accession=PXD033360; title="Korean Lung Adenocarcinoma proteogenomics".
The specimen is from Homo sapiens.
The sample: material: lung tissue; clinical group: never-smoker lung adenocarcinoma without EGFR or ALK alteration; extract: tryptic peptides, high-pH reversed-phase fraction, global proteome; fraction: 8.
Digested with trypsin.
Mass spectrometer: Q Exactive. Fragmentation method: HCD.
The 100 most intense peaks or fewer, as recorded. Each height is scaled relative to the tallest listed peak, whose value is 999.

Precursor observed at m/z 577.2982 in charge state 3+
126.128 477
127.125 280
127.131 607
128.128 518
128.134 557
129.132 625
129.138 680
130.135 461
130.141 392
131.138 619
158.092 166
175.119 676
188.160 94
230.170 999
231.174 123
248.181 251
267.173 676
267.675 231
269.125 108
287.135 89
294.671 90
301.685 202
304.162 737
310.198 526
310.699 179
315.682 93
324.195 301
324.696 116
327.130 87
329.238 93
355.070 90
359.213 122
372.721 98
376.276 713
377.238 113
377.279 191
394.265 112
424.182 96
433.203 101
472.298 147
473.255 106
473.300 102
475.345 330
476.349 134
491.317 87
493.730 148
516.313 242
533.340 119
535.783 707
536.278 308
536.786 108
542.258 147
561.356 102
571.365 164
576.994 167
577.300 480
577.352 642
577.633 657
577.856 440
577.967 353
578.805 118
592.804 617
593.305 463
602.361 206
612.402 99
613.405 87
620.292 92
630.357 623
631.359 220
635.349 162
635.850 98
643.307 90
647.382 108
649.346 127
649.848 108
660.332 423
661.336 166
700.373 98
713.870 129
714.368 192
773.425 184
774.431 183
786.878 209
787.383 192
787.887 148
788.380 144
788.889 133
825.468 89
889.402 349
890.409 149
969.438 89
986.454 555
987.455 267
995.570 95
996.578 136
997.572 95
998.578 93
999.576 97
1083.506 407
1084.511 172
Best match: [TMT6plex]-FRNPPGGDNLEER
Estimated confidence: high, 99%
Elemental formula: C71[13C]4H117N22[15N]O24
Explained intensity: 68%
Observed mass: 1728.873 Da
Residues whose order the peaks leave open: G6-D8
Labelled peaks: 230.17 [intact tag]; 304.16 [y2]; 535.78 [b8^2+]; 129.14 [reporter]; 267.17 [b2^2+]; 175.12 [y1]; 577.63 [prec^3+ isotope]; 129.13 [reporter]; 630.36 [b3-NH3]; 131.14 [reporter]; 592.80 [b9^2+]; 127.13 [reporter]; 128.13 [reporter]; 986.45 [y9]; 128.13 [reporter]; 577.30 [prec^3+]; 126.13 [reporter]; 593.31 [b9^2+ isotope]; 130.14 [reporter]; 660.33 [y5]; 1083.51 [y10]; 130.14 [reporter]; 577.97 [prec^3+ 2nd isotope]; 889.40 [y8]; 324.20 [b3^2+]; 127.13 [reporter]; 987.46 [y9 isotope]; 516.31 [b2-NH3]; 267.68 [b2^2+ isotope]; 631.36 [b3-NH3 isotope]; 714.37 [b11^2+ isotope]; 1084.51 [y10 isotope]; 661.34 [y5 isotope]; 158.09 [y1-NH3]; 890.41 [y8 isotope]; 493.73 [y9^2+]; 542.26 [y10^2+]; 713.87 [b11^2+]; 649.35 [b10^2+]; 231.17 [intact tag isotope]; 533.34 [b2]; 324.70 [b3^2+ isotope]; 377.24 [b1]; 647.38 [b3]; 649.85 [b10^2+ isotope]; 433.20 [y3]; 372.72 [b4^2+]; 424.18 [int(PPGGD)]; 315.68 [b3-NH3^2+]; 643.31 [y5-NH3]; 287.14 [y2-NH3]; 327.13 [int(PGGD)]